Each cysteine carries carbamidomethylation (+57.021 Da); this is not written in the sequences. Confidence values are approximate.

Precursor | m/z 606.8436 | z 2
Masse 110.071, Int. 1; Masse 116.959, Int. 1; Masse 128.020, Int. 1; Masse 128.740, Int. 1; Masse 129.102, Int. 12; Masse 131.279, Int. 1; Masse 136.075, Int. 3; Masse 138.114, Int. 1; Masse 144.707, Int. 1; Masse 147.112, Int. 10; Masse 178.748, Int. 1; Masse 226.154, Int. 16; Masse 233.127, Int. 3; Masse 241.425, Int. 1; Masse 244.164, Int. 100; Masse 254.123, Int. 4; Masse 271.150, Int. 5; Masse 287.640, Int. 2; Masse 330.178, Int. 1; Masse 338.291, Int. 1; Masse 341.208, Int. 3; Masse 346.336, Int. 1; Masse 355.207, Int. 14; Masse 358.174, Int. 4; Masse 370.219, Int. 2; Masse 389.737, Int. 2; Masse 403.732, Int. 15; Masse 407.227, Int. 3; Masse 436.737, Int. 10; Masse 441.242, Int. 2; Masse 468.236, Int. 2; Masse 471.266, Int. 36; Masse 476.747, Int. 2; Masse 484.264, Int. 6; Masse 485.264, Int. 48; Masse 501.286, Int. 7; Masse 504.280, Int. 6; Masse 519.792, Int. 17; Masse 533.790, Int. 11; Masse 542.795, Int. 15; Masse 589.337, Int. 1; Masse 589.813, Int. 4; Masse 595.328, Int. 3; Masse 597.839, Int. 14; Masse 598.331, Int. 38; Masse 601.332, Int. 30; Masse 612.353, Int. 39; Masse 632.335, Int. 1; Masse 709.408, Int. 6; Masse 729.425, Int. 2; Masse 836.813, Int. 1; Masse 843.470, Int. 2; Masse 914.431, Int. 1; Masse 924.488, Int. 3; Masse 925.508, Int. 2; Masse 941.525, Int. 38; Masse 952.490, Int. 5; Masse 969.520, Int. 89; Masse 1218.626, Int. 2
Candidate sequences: {"NRVNKPPYPK": "99%"}
Modified residues: none
Monoisotopic mass: 1211.6775 Da
Error: -4.0 ppm
Matched intensity: 81%
Backbone bonds with an ion: 8 of 9
Protein: Plastin-2 (LCP1, P13796)
Position in protein: 440-449
Species: Homo sapiens
Order not fixed by the main ion series: N1-R2
Peak annotations:
Masse 110.071, Int. 1 (n/a); Masse 116.959, Int. 1 (n/a); Masse 128.020, Int. 1 (n/a); Masse 128.740, Int. 1 (n/a); Masse 129.102, Int. 12 (y(1)-H2O); Masse 131.279, Int. 1 (n/a); Masse 136.075, Int. 3 (imm. Y); Masse 138.114, Int. 1 (n/a); Masse 144.707, Int. 1 (n/a); Masse 147.112, Int. 10 (y(1)); Masse 178.748, Int. 1 (n/a); Masse 226.154, Int. 16 (y(2)-H2O); Masse 233.127, Int. 3 (n/a); Masse 241.425, Int. 1 (n/a); Masse 244.164, Int. 100 (y(2)); Masse 254.123, Int. 4 (b(2)-NH3); Masse 271.150, Int. 5 (b(2)); Masse 287.640, Int. 2 (n/a); Masse 330.178, Int. 1 (n/a); Masse 338.291, Int. 1 (n/a); Masse 341.208, Int. 3 (n/a); Masse 346.336, Int. 1 (n/a); Masse 355.207, Int. 14 (b(6)(2+)); Masse 358.174, Int. 4 (internal PPY); Masse 370.219, Int. 2 (b(3)); Masse 389.737, Int. 2 (n/a); Masse 403.732, Int. 15 (b(7)(2+)); Masse 407.227, Int. 3 (y(3)); Masse 436.737, Int. 10 (n/a); Masse 441.242, Int. 2 (n/a); Masse 468.236, Int. 2 (n/a); Masse 471.266, Int. 36 (n/a); Masse 476.747, Int. 2 (b(8)-NH3(2+)); Masse 484.264, Int. 6 (b(4)); Masse 485.264, Int. 48 (b(8)(2+)); Masse 501.286, Int. 7 (n/a); Masse 504.280, Int. 6 (y(4)); Masse 519.792, Int. 17 (n/a); Masse 533.790, Int. 11 (b(9)(2+)); Masse 542.795, Int. 15 (n/a); Masse 589.337, Int. 1 (n/a); Masse 589.813, Int. 4 (n/a); Masse 595.328, Int. 3 (b(5)-NH3); Masse 597.839, Int. 14 (precursor-H2O(2+)); Masse 598.331, Int. 38 (precursor-NH3(2+)); Masse 601.332, Int. 30 (y(5)); Masse 612.353, Int. 39 (b(5)); Masse 632.335, Int. 1 (n/a); Masse 709.408, Int. 6 (b(6)); Masse 729.425, Int. 2 (y(6)); Masse 836.813, Int. 1 (n/a); Masse 843.470, Int. 2 (y(7)); Masse 914.431, Int. 1 (n/a); Masse 924.488, Int. 3 (n/a); Masse 925.508, Int. 2 (y(8)-NH3); Masse 941.525, Int. 38 (a(8)); Masse 952.490, Int. 5 (b(8)-NH3); Masse 969.520, Int. 89 (b(8)); Masse 1218.626, Int. 2 (n/a)

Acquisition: This sample is of Homo sapiens origin. Method used for fragmentation: HCD.